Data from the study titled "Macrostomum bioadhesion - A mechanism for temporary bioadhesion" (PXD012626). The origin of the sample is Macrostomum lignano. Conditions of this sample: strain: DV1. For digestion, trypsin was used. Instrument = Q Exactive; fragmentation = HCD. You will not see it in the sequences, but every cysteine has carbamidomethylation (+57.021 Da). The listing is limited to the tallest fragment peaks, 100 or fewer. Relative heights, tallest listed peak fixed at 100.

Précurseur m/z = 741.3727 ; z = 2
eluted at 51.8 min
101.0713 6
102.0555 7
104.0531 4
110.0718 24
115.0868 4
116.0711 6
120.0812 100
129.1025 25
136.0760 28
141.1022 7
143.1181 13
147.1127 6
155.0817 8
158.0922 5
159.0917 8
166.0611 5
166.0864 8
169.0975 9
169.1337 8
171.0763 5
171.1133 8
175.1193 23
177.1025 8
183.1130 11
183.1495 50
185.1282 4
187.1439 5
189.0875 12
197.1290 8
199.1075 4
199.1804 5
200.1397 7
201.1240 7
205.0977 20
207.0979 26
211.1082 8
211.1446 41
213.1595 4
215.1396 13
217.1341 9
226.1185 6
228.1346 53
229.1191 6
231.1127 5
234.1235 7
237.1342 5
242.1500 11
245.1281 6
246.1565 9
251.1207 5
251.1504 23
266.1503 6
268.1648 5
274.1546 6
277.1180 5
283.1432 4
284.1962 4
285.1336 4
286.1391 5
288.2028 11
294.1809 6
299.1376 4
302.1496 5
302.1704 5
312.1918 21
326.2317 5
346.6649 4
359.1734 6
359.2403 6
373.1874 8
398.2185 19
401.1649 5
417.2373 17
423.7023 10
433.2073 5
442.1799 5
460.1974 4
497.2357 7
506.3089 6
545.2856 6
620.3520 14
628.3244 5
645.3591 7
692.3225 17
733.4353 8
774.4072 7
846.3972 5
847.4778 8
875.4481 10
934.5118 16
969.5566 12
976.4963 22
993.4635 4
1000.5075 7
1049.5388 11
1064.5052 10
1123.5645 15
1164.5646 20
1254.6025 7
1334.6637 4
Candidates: {"FGLDDSNLNFLAR": 0.99}
Error: -0.1 ppm
Share of listed intensity explained: 25%
Bond coverage: 12 of 12
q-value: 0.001
Observed mass: 1480.731 Da
Peaks accounted for: 120.08 is immonium F; 175.12 is y1; 1164.56 is y10; 205.10 is b2; 934.51 is y8; 620.35 is y5; 1049.54 is y9; 246.16 is y2; 733.44 is y6; 847.48 is y7; 177.10 is a2; 359.24 is y3; 506.31 is y4; 433.21 is b4; 286.14 is GLD internal; 401.16 is GLDD internal; 158.09 is y1-NH3; 1334.66 is y12